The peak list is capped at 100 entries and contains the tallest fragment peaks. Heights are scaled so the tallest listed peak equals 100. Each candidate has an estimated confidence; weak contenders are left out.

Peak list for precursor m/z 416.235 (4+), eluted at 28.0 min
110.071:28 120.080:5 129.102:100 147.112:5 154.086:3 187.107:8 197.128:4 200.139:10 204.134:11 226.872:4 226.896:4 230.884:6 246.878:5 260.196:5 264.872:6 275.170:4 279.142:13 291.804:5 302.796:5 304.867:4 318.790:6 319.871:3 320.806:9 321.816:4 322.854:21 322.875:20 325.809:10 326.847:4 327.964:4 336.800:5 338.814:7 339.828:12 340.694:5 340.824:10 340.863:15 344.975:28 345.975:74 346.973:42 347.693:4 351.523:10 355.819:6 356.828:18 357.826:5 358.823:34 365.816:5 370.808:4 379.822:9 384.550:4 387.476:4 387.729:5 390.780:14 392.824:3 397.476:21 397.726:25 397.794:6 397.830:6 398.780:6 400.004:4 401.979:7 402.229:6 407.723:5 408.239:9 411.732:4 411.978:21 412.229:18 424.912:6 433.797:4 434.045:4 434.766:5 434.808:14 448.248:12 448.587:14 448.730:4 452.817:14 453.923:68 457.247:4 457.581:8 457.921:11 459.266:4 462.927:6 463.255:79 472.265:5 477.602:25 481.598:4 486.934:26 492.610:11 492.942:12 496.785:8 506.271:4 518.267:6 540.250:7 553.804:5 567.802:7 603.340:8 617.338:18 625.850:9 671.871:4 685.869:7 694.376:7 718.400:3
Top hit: DRERIPERVVHAKG - 0.99
PTMs: none | Molecular formula: C70H120N26O21 | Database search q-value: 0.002
Peak labels: b11^3+ = 463.255, immonium H = 110.071, b12^3+ = 486.934, parent-NH3^4+ = 411.978, b10-NH3^2+ = 617.338, y4 = 412.229, b4^2+ = 279.142, y2 = 204.134, b8^3+ = 351.523, b10^2+ = 625.850, y2-NH3 = 187.107, y9^2+ = 496.785, b11-NH3^2+ = 685.869, b4-NH3 = 540.250, b9-NH3^2+ = 567.802, b11^2+ = 694.376, b8-NH3^2+ = 518.267, y13^4+ isotope = 387.729, b7^2+ = 448.730, b9^3+ = 384.550, y13^4+ = 387.476, parent-H2O^4+ = 411.732, y3 = 275.170, internal PERVVH = 718.400

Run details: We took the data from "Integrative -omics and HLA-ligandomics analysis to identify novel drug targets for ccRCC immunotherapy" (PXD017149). The biological material was derived from Homo sapiens. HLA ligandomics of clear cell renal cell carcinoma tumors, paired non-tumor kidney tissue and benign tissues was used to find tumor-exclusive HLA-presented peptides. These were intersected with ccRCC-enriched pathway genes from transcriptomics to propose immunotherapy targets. The sample: material: tumor tissue; clinical group: clear cell renal cell carcinoma; extract: HLA class II peptides (Tü39 and L243 immunoprecipitation). A protease was not used on the sample before the peptides were measured. The instrument was LTQ Orbitrap, and the fragmentation method was HCD.